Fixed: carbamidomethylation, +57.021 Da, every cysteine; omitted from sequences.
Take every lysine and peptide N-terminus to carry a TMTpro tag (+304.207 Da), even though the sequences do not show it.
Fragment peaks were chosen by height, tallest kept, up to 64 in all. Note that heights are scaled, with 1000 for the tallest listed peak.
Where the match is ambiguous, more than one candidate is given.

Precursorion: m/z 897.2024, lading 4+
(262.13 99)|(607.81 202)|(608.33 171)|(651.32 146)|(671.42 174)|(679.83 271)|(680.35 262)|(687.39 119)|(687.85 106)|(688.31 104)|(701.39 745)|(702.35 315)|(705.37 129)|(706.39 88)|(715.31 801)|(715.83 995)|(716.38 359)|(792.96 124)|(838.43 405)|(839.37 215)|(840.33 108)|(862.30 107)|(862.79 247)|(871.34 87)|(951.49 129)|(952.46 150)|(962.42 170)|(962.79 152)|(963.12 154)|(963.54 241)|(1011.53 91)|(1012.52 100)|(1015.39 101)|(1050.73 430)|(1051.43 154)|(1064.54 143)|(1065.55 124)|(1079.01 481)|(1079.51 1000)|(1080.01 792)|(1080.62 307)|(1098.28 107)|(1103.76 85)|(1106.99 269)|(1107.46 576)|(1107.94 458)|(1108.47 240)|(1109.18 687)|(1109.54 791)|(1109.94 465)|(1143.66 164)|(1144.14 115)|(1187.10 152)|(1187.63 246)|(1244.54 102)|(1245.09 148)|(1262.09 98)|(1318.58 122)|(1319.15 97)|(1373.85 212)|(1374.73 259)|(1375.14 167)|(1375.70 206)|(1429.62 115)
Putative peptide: DGEVWAHDSGAPGGTGDDALPLVLLHPGVADSR (prob. 0.99)
Modified residues: only the fixed ones; Mass error: -0.4 ppm; Matched intensity: 47%; Bond coverage: 16 of 32; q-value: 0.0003; Organism: Streptomyces formicae; Order not fixed by the main ion series: D1-V4, W5-A6, P12-T15, G16-D18, P21-V23, P27-D31, S32-R33
Explained peaks:
262.13,y2
607.81,b8++
651.32,b9++
679.83,b10++
701.39,y7
702.35,y7 iso1
705.37,b4
715.83,b11++
838.43,y8
839.37,y8 iso1
871.34,b15++
951.49,y9
962.42,b6
1015.39,b18++
1050.73,b19++
1064.54,y10
1079.51,y22++
1098.28,b20-H2O++
1107.46,b20++
1109.18,b31+++
1187.10,y25++
1244.54,y26++
1262.09,b23++
1318.58,b24++
1373.85,y13
1374.73,b25++
1429.62,b11

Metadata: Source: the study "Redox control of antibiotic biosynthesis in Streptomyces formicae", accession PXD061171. The sample material stems from Streptomyces formicae. Sample conditions: material: whole-cell biomass; medium: SFM agar; time: 5 days growth. Digestion enzyme: trypsin. MS instrument: Orbitrap Eclipse | fragmentation: CID. Expect fragment mass errors of up to 0.5 m/z.